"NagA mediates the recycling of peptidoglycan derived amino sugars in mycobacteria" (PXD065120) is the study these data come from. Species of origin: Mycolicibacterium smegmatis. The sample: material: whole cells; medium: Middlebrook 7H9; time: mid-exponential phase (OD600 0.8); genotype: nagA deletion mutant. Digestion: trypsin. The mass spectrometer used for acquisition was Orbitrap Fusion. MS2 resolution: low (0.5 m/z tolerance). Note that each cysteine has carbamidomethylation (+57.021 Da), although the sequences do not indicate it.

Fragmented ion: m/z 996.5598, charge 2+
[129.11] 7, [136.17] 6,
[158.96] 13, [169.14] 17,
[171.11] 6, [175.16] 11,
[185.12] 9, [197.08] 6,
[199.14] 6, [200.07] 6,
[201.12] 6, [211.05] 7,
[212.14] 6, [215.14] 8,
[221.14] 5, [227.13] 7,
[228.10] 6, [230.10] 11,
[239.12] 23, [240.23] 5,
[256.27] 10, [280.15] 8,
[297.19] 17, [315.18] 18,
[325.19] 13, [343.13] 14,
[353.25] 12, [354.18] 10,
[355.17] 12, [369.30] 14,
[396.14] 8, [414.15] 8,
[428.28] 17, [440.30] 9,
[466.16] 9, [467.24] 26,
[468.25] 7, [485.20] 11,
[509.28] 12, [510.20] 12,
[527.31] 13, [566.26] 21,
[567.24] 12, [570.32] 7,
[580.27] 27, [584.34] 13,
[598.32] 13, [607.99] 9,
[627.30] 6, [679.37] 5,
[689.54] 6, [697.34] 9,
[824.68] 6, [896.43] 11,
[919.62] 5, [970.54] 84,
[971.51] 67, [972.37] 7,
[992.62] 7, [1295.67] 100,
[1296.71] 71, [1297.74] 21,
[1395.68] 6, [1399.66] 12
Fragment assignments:
- 175.16: y1
- 970.54: y10
- 1295.67: y13
- 129.11: b2
- 230.10: b3
- 343.13: b4
- 527.31: b6
- 598.32: b7
- 697.34: b8
- 414.15: y4-H2O
- 485.20: y5-H2O
- 584.34: y6-H2O
- 325.19: b4-H2O
- 509.28: b6-H2O
- 580.27: b7-H2O
- 679.37: b8-H2O
- 315.18: a4
- 428.28: a5
- 570.32: a7
- 971.51: y10 13C
- 1296.71: y13 13C
Peptide matches:
#1 AGTLIAAVPLDPALSVAGAER	90%
PTMs: none
Chemical formula: C88H150N24O28
Calculated monoisotopic mass: 1991.1051 Da
Error: -0.0 ppm
Matched intensity: 56%
Backbone bonds with an ion: 8 of 20
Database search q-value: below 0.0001
Order not fixed by the main ion series: A1-G2, I5-A6, P9-D11, P12-E20